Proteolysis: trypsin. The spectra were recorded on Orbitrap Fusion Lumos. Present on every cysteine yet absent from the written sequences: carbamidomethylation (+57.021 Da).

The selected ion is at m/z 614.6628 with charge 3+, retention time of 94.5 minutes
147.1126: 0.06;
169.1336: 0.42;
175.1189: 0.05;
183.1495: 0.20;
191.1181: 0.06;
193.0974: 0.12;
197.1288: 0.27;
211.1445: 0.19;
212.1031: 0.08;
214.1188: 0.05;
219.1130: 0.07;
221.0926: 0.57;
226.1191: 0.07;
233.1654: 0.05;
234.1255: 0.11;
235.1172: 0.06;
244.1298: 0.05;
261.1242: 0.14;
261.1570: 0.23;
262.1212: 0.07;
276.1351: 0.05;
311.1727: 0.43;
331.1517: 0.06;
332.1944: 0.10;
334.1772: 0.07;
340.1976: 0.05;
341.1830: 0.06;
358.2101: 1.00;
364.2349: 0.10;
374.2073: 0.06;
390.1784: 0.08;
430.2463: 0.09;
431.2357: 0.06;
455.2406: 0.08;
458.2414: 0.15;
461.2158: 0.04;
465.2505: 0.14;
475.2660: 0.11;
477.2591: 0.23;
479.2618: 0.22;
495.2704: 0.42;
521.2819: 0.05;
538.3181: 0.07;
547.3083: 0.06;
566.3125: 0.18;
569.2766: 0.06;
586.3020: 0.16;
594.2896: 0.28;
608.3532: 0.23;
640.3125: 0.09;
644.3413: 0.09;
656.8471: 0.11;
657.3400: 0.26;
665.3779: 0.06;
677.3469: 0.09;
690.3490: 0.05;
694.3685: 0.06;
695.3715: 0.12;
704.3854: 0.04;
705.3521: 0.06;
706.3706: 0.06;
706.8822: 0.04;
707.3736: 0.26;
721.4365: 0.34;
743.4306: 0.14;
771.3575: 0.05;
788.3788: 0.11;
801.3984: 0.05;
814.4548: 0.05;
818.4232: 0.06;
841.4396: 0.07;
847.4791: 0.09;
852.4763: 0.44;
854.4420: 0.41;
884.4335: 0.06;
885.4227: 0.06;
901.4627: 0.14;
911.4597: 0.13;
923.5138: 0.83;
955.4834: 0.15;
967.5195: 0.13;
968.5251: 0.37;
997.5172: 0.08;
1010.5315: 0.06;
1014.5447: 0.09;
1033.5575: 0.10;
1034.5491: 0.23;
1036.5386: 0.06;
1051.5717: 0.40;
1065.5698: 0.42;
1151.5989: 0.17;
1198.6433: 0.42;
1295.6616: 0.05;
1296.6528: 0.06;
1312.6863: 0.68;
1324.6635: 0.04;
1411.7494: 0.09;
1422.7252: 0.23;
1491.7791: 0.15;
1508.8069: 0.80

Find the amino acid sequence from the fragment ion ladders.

The precursor appears at m/z 614.6628 with charge 3+; its neutral mass is 1840.967 Da.

Here is the y series, read from the C-terminus and starting from water plus a proton (19.018):
y1 147.1126: +128.0948 = K
y2 261.1570: +114.0444 = N
y3 358.2101: +97.0531 = P
y4 495.2704: +137.0603 = H
y5 608.3532: +113.0828 = L/I
y6 721.4365: +113.0833 = L/I
y7 852.4763: +131.0398 = M
y8 923.5138: +71.0375 = A
y9 1051.5717: +128.0579 = Q
y10 1198.6433: +147.0716 = F
y11 1312.6863: +114.0430 = N
y12 1411.7494: +99.0631 = V
y13 1508.8069: +97.0575 = P
The last y ion falls 333.17 short of MH+, which corresponds to tentatively F + W, order unknown

Here is the b series, read from the N-terminus and starting from a proton (1.007):
b2 221.0926: +220.0853 = tentatively G + Y, order unknown
b3 334.1772: +113.0846 = L/I
b4 431.2357: +97.0585 = P
b6 644.3413: +213.1056 = tentatively G + R, or N + V, order unknown

Result: <220.0853>LPVNFQAMLLHPNK, incomplete where a mass is shown. I and L are not distinguished.

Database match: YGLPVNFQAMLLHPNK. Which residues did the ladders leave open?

- YG: calculated 220.085, observed 220.0853
Calculated mass 1840.966 Da; observed 1840.967 Da.

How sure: 99%
Matched peaks: 358.2101 -> y3, 923.5138 -> y8, 1508.8069 -> y13, 1312.6863 -> y11, 221.0926 -> b2, 852.4763 -> y7, 311.1727 -> int PVN, 169.1336 -> int PV-CO, 495.2704 -> y4, 1198.6433 -> y10, 1051.5717 -> y9, 721.4365 -> y6, 197.1288 -> int PV, 657.3400 -> int PVNFQA, 261.1570 -> y2, 1034.5491 -> y9-NH3, 477.2591 -> y4-H2O, 608.3532 -> y5, 183.1495 -> int LP-CO, 211.1445 -> int LP, 586.3020 -> int PVNFQ, 458.2414 -> int PVNF, 1491.7791 -> y13-NH3, 901.4627 -> b8-H2O, 193.0974 -> a2, 234.1255 -> int NF-CO, 656.8471 -> y11²⁺, 364.2349 -> int LLH, 1411.7494 -> y12, 644.3413 -> b6, 390.1784 -> int NFQ, 212.1031 -> int PN, 334.1772 -> b3, 262.1212 -> int NF, 431.2357 -> b4, 235.1172 -> int HP, 147.1126 -> y1, 341.1830 -> y3-NH3, 340.1976 -> y3-H2O, 214.1188 -> int VN, 244.1298 -> y2-NH3, 276.1351 -> int FQ, 1295.6616 -> y11-NH3, 461.2158 -> int NFQA
Looks chimeric with: YPLFLDFANK [z=2] - 261.1242 -> b2, 332.1944 -> y3, 374.2073 -> b3, 479.2618 -> y4, 594.2896 -> y5, 707.3736 -> y6, 854.4420 -> y7